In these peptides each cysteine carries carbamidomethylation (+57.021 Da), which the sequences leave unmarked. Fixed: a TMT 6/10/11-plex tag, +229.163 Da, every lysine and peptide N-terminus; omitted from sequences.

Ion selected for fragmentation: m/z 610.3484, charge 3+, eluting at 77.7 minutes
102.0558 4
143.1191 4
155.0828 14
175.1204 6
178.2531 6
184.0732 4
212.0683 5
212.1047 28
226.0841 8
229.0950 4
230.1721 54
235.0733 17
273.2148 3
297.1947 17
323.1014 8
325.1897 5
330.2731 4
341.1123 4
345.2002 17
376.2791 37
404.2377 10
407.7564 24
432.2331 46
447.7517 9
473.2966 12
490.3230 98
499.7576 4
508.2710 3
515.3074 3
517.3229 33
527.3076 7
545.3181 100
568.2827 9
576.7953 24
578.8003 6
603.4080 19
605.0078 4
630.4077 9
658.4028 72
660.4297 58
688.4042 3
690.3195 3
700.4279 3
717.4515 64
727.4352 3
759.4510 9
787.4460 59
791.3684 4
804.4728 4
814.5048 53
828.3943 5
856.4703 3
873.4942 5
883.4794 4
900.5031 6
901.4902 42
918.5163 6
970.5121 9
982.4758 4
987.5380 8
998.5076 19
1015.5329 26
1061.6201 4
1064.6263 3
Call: DSIIENNPGGINK [secure, 99%]
Molecular formula: C73[13C]8H135N19[15N]2O26
Theoretical neutral mass: 1828.0096 Da
Bonds covered: 12 of 12
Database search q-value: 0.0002
From protein: Uncharacterized protein (Dhaf_3807, B8FRR3)
Residues: 34-46
Stretches of unproven order: none
Fragment assignments: 545.3181 [b3], 490.3230 [y2], 658.4028 [b4], 717.4515 [y5], 787.4460 [b5], 660.4297 [y4], 230.1721 [whole tag], 814.5048 [y6], 432.2331 [b2], 901.4902 [b6], 376.2791 [y1], 517.3229 [a3], 212.1047 [int. NP], 1015.5329 [b7], 407.7564 [y6^2+], 603.4080 [y3], 998.5076 [b7-NH3], 345.2002 [b1], 155.0828 [int. PG], 473.2966 [y2-NH3], 404.2377 [a2], 630.4077 [a4], 759.4510 [a5], 987.5380 [a7], 527.3076 [b3-H2O], 325.1897 [int. PGGI], 873.4942 [a6], 883.4794 [b6-H2O], 102.0558 [imm. E], 229.0950 [int. NN], 700.4279 [y5-NH3]

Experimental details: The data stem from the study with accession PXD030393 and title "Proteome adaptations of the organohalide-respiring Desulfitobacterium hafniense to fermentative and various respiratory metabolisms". The biological source of the sample is Desulfitobacterium hafniense DCB-2. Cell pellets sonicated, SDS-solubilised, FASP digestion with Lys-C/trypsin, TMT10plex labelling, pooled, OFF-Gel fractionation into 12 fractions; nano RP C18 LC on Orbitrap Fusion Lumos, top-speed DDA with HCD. The sample: strain: DCB-2; material: cells; extract: OFF-Gel peptide fraction; fraction: 01. The proteins had been digested by trypsin. Spectra were recorded on Orbitrap Fusion Lumos using HCD fragmentation.